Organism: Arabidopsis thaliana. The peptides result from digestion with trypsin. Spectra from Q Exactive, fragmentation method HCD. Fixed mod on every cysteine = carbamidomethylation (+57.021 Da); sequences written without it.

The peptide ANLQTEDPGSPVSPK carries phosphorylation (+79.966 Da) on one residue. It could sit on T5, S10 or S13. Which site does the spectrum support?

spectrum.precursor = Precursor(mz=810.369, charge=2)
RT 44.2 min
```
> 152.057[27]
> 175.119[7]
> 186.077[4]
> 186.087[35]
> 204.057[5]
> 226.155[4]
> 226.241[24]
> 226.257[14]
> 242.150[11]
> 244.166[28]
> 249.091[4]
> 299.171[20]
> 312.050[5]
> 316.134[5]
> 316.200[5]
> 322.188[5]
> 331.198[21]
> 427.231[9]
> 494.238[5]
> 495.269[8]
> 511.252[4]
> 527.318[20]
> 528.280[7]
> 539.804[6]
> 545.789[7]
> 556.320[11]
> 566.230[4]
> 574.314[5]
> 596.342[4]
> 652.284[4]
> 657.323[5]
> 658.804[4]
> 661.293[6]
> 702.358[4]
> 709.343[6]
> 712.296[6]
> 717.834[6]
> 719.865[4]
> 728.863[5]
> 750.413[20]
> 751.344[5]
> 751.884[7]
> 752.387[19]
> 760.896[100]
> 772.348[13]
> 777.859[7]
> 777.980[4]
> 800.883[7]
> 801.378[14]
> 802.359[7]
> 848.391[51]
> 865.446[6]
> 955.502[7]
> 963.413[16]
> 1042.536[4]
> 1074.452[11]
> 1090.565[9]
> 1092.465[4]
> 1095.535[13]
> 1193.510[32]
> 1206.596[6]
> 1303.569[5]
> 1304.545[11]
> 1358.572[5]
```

It is on S10, making the peptide ANLQTEDPGS(ph)PVSPK. Supporting ion data: y3 at 331.198 and y5 at 527.318. Fit: S10, not S13. The site that agrees with b7 at 772.348, y8 at 848.391 and y9 at 963.413 is S10 and not T5.

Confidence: secure, 99%
Peak identities: y2 at 244.166 | y3 at 331.198 | y5 at 527.318 | y7 at 751.344 | y8 at 848.391 | y9 at 963.413 | y10 at 1092.465 | y11 at 1193.510 | y12++ at 661.293 | y13++ at 717.834 | b2 at 186.087 | b3 at 299.171 | b4 at 427.231 | b5 at 528.280 | b6 at 657.323 | b7 at 772.348 | y2-H2O at 226.155 | y6-H3PO4 at 596.342 | y8-H3PO4 at 750.413 | y9-H3PO4 at 865.446 | y10-H2O at 1074.452 | y11-H3PO4 at 1095.535 | y12-H2O at 1303.569 | y12-NH3 at 1304.545 | y12-H2O++ at 652.284 | b5-NH3 at 511.252 | b13-H2O at 1358.572 | internal-LQ at 242.150